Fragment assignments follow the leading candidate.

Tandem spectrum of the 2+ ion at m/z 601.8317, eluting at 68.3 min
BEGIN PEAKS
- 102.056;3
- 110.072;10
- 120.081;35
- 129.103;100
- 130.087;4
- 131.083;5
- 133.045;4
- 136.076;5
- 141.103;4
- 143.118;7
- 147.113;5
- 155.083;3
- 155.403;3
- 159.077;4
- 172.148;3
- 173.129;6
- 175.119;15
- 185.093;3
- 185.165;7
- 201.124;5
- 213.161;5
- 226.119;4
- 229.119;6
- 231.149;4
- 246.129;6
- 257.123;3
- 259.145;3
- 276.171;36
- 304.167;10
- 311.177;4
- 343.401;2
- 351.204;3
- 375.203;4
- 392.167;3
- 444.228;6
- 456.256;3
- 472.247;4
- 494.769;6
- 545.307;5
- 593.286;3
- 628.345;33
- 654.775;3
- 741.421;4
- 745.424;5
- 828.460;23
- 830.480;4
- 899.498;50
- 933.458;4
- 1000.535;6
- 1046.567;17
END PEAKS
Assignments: 175.119 y1 +R, 628.345 y5, 741.421 y6 +L, 828.460 y7 +S, 1046.567 y9 +FA, 304.167 b2 +[Carbamidomethyl]-VF, 375.203 b3 +A, 899.498 b8, 444.228 b4-H2O, 129.103 a1, 276.171 a2, 131.083 internal AS-CO, 159.077 internal AS, 173.129 internal SL-CO, 201.124 internal SL, 226.119 internal PQ, 229.119 internal VE, 102.056 imm E, 120.081 imm F
Potential peptides:
  [Carbamidomethyl]-VFASLPQVER (prob. 85%)
Mods: carbamidomethylation on the N-terminus
Theoretical neutral mass: 1201.6455 Da
Precursor error: +2.8 ppm
Explained intensity: 74%
Cleavages seen: 7 of 9
Source protein: WD repeat-containing protein 1 (WDR1, O75083)
Location: 8-17
Neutral mass: 1201.649 Da
Order not shown by the fragments: P6-V8

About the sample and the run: Species of origin: Homo sapiens. Recorded for this sample: material: brain tumor tissue; clinical group: meningioma. The protein sample was treated with trypsin for digestion. Acquisition details: instrument Q Exactive, fragmentation HCD.